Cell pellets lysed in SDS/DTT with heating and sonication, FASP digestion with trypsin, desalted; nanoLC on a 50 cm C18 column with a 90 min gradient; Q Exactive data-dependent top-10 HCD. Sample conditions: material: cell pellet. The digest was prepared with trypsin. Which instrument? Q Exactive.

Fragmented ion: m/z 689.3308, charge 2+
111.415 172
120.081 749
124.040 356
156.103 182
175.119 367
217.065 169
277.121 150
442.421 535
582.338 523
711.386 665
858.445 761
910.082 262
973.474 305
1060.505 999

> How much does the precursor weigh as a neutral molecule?
Taking the proton mass 1.00728 off the m/z and then multiplying by 2 gives 1376.647 Da.

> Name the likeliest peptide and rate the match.
LGM(+15.99)SDFEFFIR, confident

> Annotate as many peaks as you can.
y1 175.119; y4 582.338; y5 711.386; y6 858.445; y7 973.474; y8 1060.505; imm F 120.081

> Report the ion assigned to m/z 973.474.
The peak at m/z 973.474 is assigned to y7, which represents the last 7 residues (DFEFFIR), charge 1+.

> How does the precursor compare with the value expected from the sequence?
The computed m/z is 689.3290; the error is therefore +2.6 ppm.